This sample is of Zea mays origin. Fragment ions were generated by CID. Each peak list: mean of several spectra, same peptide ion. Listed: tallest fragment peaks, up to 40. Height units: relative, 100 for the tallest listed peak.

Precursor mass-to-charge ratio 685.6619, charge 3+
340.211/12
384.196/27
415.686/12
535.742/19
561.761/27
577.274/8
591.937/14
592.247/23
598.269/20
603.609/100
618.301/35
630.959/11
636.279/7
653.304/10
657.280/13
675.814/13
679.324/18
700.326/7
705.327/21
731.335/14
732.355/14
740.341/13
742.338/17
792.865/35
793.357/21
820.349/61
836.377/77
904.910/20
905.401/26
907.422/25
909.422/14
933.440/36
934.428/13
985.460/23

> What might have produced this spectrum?
1. FVHSTGAGLDHIDLGEC(+57.02)AR - 99%

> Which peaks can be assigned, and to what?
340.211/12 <?>
384.196/27 <b3>
415.686/12 <?>
535.742/19 <y9++>
561.761/27 <b11++>
577.274/8 <?>
591.937/14 <?>
592.247/23 <y5>
598.269/20 <?>
603.609/100 <y17+++>
618.301/35 <b12++>
630.959/11 <?>
636.279/7 <?>
653.304/10 <?>
657.280/13 <?>
675.814/13 <b13++>
679.324/18 <?>
700.326/7 <b7>
705.327/21 <y6>
731.335/14 <?>
732.355/14 <b14++>
740.341/13 <?>
742.338/17 <y14++>
792.865/35 <y15++>
793.357/21 <y15++ isotope>
820.349/61 <y7>
836.377/77 <y16++>
904.910/20 <y17++>
905.401/26 <b17++>
907.422/25 <?>
909.422/14 <?>
933.440/36 <y8>
934.428/13 <y8 isotope>
985.460/23 <b10>